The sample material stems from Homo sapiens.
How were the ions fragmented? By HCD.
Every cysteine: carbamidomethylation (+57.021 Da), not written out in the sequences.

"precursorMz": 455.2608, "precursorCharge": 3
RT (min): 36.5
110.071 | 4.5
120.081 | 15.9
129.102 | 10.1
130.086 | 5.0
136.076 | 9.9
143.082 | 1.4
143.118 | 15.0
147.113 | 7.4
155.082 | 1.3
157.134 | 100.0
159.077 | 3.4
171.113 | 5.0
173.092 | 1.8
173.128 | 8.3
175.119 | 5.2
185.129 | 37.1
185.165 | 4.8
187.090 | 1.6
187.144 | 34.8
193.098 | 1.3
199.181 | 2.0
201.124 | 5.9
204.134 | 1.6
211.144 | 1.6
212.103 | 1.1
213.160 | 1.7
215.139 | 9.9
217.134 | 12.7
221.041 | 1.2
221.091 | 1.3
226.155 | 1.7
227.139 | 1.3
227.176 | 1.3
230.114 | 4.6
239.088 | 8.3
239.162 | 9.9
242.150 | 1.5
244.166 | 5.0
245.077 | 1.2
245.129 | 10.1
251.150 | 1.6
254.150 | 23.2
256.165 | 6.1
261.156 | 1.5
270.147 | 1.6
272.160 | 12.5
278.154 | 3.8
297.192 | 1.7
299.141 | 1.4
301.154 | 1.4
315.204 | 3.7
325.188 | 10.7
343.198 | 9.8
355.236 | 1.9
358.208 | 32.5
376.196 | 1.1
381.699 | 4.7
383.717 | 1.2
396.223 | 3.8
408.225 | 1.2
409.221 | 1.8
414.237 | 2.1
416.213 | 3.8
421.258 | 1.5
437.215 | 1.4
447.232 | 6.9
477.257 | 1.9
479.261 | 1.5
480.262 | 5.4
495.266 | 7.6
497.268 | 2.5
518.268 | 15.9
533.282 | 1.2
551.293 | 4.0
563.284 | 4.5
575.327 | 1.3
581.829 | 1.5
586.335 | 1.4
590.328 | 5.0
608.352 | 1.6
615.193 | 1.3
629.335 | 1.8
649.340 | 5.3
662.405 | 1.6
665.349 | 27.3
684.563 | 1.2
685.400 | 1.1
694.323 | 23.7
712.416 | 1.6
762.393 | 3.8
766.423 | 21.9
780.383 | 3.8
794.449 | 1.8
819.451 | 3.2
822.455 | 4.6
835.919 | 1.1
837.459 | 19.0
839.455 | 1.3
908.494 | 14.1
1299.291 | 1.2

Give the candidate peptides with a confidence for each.
#1 AIASLAATGLHPGGK	confident

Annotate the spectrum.
110.071 imm. H | 129.102 y1-H2O | 130.086 y1-NH3 | 143.082 AA internal | 143.118 GL-CO internal | 147.113 y1 | 155.082 PG internal | 157.134 a2 | 159.077 AS internal | 171.113 GL internal | 173.092 AT internal | 173.128 SL-CO internal | 185.129 b2 | 201.124 SL internal | 204.134 y2 | 212.103 PGG internal | 230.114 ATG internal | 251.150 LH internal | 254.150 IAS-H2O internal | 256.165 b3 | 261.156 y3 | 272.160 IAS internal | 315.204 a4 | 325.188 b4-H2O | 343.198 b4 | 358.208 y4 | 383.717 y8 2+ | 409.221 TGLH internal | 495.266 y5 | 590.328 y13 2+ | 608.352 y6 | 766.423 y8 | 819.451 y9-H2O | 837.459 y9 | 908.494 y10

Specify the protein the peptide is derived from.
Pumilio homolog 3 (PUM3, Q15397), residues 528 to 542.

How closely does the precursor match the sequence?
-1.0 ppm, based on a calculated m/z of 455.2613.